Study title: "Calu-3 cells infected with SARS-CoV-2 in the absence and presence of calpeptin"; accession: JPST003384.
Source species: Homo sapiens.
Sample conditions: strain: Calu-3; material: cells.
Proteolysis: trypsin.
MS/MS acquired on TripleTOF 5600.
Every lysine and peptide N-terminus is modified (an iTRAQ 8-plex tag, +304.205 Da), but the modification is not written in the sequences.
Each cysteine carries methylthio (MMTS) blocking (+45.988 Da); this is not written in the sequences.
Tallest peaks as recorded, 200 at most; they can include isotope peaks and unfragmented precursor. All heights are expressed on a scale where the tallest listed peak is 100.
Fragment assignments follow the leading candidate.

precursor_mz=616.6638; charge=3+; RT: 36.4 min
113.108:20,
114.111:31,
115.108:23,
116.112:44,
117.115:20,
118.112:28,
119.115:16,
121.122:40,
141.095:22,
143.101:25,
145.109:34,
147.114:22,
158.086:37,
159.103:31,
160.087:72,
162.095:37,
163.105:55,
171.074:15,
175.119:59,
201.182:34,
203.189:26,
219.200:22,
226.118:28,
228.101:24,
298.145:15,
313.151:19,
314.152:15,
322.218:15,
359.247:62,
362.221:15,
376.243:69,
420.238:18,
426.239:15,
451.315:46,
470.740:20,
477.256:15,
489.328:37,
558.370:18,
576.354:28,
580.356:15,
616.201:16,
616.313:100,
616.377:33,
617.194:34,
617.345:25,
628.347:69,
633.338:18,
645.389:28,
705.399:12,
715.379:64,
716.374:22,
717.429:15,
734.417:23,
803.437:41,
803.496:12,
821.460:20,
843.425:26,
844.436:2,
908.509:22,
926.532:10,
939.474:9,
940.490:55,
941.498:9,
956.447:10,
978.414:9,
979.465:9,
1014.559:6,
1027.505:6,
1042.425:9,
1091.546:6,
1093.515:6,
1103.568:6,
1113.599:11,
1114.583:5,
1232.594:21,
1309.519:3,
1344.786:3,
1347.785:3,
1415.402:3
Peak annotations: y1 +R (175.119), y3 +AL (359.247), y6 +PGD (628.347), y7 +S (715.379), y8 +Q (843.425), y9 +P (940.490), y9 2+ (470.740), y10 +S (1027.505), b1 +A (376.243), b2 +I (489.328), b3 +S (576.354), b5 +SA (734.417), b6 +S (821.460), b7 +S (908.509), b4-H2O (645.389), b6-H2O (803.437), internal SPQ (313.151), reporter ion (113.108), reporter ion (114.111), reporter ion (115.108), reporter ion (116.112), reporter ion (117.115), reporter ion (118.112), reporter ion (119.115), reporter ion (121.122), y9 isotope (941.498)
First choice: AISSASSPQSPGDALR (prob. 0.99)
Modified residues: only the fixed ones
Calculated monoisotopic mass: 1846.9692 Da
Precursor mass error: +0.2 ppm
Matched intensity: 45%
Cleavages seen: 11 of 15
Taxon: Homo sapiens
Order not fixed by the main ion series: S4-A5, P11-D13, A14-L15